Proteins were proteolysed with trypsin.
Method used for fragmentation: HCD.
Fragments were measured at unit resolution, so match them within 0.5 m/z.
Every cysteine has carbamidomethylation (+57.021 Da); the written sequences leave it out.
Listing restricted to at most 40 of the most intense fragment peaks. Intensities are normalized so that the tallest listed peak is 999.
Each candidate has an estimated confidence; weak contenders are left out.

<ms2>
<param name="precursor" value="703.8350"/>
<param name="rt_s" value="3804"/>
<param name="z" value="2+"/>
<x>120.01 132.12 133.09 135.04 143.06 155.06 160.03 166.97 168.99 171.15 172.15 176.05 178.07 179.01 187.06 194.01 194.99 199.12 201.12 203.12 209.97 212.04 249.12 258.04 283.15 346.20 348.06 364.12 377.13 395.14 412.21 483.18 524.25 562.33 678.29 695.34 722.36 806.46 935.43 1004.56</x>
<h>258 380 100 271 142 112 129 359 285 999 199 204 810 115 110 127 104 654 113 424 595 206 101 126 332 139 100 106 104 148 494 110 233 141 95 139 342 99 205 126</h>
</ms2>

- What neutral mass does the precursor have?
  Multiplying (m/z − 1.00728) by 2 gives a neutral mass of 1405.655 Da.

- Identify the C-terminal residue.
  The residue is leucine or isoleucine (L/I).

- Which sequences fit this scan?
  VVFTDCPGQEAAL
Reliability: 99%

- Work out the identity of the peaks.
  132.12  y1
203.12  y2
199.12  b2
346.20  b3
562.33  b5
722.36  b6
1004.56  b9
171.15  a2
120.01  imm. F

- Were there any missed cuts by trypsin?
  Zero.

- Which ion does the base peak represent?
  m/z 171.15 represents a2, namely the first 2 residues (VV), charge 1+, minus CO.

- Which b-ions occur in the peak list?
  b2, b3, b5, b6 and b9.